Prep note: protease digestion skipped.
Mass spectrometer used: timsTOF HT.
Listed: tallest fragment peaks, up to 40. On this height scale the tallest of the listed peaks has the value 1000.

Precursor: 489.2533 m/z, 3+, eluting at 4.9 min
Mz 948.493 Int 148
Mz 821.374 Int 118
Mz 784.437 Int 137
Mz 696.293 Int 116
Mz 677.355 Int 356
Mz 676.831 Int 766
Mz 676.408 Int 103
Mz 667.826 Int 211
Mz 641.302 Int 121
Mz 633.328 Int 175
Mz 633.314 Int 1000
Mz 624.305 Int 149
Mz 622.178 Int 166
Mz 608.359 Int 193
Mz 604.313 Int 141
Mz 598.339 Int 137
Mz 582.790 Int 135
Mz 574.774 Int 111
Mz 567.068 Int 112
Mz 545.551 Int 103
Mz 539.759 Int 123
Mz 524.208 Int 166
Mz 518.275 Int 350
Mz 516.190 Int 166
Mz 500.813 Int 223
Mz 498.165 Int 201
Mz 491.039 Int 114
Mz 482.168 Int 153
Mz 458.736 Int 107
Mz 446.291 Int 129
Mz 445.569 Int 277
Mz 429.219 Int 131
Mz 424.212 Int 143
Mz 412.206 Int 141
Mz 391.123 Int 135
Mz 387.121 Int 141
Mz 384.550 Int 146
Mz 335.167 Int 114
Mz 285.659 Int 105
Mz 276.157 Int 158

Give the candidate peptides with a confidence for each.
LSTESEKSAKEKE
P(correct): 99%

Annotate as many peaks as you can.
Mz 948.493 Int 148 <y8>
Mz 821.374 Int 118 <unassigned>
Mz 784.437 Int 137 <unassigned>
Mz 696.293 Int 116 <unassigned>
Mz 677.355 Int 356 <unassigned>
Mz 676.831 Int 766 <y12²⁺>
Mz 676.408 Int 103 <unassigned>
Mz 667.826 Int 211 <y12-H2O²⁺>
Mz 641.302 Int 121 <unassigned>
Mz 633.328 Int 175 <unassigned>
Mz 633.314 Int 1000 <y11²⁺>
Mz 624.305 Int 149 <y11-H2O²⁺>
Mz 622.178 Int 166 <unassigned>
Mz 608.359 Int 193 <unassigned>
Mz 604.313 Int 141 <unassigned>
Mz 598.339 Int 137 <unassigned>
Mz 582.790 Int 135 <y10²⁺>
Mz 574.774 Int 111 <unassigned>
Mz 567.068 Int 112 <unassigned>
Mz 545.551 Int 103 <unassigned>
Mz 539.759 Int 123 <unassigned>
Mz 524.208 Int 166 <unassigned>
Mz 518.275 Int 350 <y9²⁺>
Mz 516.190 Int 166 <unassigned>
Mz 500.813 Int 223 <unassigned>
Mz 498.165 Int 201 <unassigned>
Mz 491.039 Int 114 <unassigned>
Mz 482.168 Int 153 <unassigned>
Mz 458.736 Int 107 <unassigned>
Mz 446.291 Int 129 <unassigned>
Mz 445.569 Int 277 <unassigned>
Mz 429.219 Int 131 <unassigned>
Mz 424.212 Int 143 <unassigned>
Mz 412.206 Int 141 <unassigned>
Mz 391.123 Int 135 <unassigned>
Mz 387.121 Int 141 <unassigned>
Mz 384.550 Int 146 <unassigned>
Mz 335.167 Int 114 <unassigned>
Mz 285.659 Int 105 <unassigned>
Mz 276.157 Int 158 <y2>

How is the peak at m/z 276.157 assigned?
At m/z 276.157 the ion is y2, which denotes the last 2 residues (KE), charge 1+.

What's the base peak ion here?
The signal at m/z 633.314 is annotated y11²⁺: the last 11 residues (TESEKSAKEKE), charge 2+.

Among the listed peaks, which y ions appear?
y2, y8, y9, y10, y11 and y12.

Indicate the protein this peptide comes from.
NADH dehydrogenase [ubiquinone] flavoprotein 3, mitochondrial (Ndufv3, Q8BK30), residues 35 to 47.